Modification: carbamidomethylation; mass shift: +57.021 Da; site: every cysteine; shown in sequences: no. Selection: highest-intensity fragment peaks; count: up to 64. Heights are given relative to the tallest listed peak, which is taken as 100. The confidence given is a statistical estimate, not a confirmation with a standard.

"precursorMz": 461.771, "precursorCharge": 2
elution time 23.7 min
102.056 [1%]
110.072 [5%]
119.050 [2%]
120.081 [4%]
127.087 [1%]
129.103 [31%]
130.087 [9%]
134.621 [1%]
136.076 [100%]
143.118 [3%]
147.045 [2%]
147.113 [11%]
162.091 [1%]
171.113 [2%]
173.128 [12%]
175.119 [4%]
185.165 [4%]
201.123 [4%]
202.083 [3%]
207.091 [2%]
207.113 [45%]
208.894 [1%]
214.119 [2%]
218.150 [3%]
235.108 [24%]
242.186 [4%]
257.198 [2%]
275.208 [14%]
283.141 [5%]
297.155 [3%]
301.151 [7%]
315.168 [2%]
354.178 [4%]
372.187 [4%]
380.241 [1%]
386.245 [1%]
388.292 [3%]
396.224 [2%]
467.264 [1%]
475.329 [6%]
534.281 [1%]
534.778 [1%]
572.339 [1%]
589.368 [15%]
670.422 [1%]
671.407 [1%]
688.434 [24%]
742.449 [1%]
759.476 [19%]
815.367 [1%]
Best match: YAVNSIKK
Estimated probability: 99%
Modified residues: none
Formula: C42H71N11O12
Explained intensity: 89%
Backbone bonds with an ion: 7 of 7
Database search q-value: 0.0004
Observed mass: 921.527 Da
Residues whose order the peaks leave open: none
Fragment assignments: 147.113 y1; 275.208 y2; 388.292 y3; 475.329 y4; 589.368 y5; 688.434 y6; 759.476 y7; 380.241 y7++; 235.108 b2; 129.103 y1-H2O; 130.087 y1-NH3; 257.198 y2-H2O; 572.339 y5-NH3; 670.422 y6-H2O; 671.407 y6-NH3; 742.449 y7-NH3; 207.113 a2; 143.118 internal AV-CO; 171.113 internal AV; 173.128 internal SI-CO; 201.123 internal SI; 202.083 internal NS; 214.119 internal VN; 242.186 internal IK; 283.141 internal VNS-H2O; 297.155 internal NSI-H2O; 301.151 internal VNS; 315.168 internal NSI; 372.187 internal AVNS; 136.076 Y immonium

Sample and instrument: Source species: Homo sapiens. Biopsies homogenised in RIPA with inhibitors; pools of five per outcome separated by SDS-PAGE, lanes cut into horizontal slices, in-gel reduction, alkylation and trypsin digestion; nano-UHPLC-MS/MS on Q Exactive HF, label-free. Conditions of this sample: run type: fraction series; material: kidney cortex biopsy, pooled; fraction: gel slice 07. For digestion, trypsin was used. The mass spectrometer used for acquisition was Q Exactive HF.